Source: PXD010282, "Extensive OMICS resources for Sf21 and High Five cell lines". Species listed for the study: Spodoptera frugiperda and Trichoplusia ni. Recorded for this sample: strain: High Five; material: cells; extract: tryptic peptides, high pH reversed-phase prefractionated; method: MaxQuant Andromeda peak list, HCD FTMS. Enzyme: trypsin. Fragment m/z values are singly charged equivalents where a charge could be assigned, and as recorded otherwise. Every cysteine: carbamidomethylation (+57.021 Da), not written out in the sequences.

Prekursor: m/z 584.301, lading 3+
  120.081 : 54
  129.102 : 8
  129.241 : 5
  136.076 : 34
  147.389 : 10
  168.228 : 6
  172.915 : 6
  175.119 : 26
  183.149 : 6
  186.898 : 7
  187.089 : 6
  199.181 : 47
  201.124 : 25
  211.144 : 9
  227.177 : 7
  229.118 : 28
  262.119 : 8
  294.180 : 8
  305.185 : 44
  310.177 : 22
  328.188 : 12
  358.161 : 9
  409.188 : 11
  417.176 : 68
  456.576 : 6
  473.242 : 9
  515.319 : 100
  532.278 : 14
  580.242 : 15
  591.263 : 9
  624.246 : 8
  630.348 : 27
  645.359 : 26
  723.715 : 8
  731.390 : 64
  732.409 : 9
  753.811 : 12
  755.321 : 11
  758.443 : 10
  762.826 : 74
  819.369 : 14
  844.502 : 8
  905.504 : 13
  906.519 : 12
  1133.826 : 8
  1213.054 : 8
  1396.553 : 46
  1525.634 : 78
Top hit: EVVYPFGDITDPITGK [90%]
PTMs: none; Elemental formula: C81H123N17O26; Explained intensity: 47%; Neutral mass: 1749.881 Da; Stretches of unproven order: E1-V2, Y4-I9, P12-I13, T14-K16
Marked peaks: {"515.319": "y5", "417.176": "int. PFGD", "731.390": "y7", "120.081": "imm F", "305.185": "y3", "136.076": "imm Y", "229.118": "b2", "630.348": "y6", "201.124": "a2", "310.177": "b3-18", "328.188": "b3", "473.242": "b4-18", "129.102": "y1-18"}